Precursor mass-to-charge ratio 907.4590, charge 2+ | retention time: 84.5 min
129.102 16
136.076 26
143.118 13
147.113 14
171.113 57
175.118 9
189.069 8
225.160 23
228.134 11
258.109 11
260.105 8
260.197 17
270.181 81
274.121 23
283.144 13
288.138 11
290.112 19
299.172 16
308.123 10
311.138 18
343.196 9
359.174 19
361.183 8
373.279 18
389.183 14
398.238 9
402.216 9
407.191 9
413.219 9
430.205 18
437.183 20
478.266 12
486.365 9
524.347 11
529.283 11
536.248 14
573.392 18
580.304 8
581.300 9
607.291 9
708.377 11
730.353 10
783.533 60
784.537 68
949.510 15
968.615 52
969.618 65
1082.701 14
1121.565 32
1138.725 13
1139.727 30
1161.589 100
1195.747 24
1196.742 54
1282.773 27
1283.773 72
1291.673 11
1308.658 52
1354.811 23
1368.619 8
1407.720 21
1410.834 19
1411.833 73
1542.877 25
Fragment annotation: imm Y = 136.076; y1 = 175.118; b3-H2O = 290.112; b3 = 308.123; b4-H2O = 389.183; b4 = 407.191; y11++ = 581.300; y9 = 949.510; y11 = 1161.589; y12 = 1308.658; y13 = 1407.720
Suggested sequence: YGSVVFPDFESGLGALR (90%)
Modified residues: none
Monoisotopic mass: 1812.9046 Da
Intensity explained: 19%
Backbone bonds with an ion: 6 of 16
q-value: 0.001
Neutral mass: 1812.903 Da
Likely also present: VAVMGASGGIGQPLSLLLK, charge 2, m/z 906.03; its peaks: y1 = 147.113; b2 = 171.113; y2 = 260.197; b3 = 270.181; y3 = 373.279; y4 = 486.365; b6 = 529.283; y5 = 573.392; b9 = 730.353; y7 = 783.533; y9 = 968.615; y13 = 1282.773; y15 = 1410.834

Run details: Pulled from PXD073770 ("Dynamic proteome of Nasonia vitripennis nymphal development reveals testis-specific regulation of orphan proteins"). Species of origin: Nasonia vitripennis. Protease used: trypsin. Mass spectrometer used: Q Exactive HF.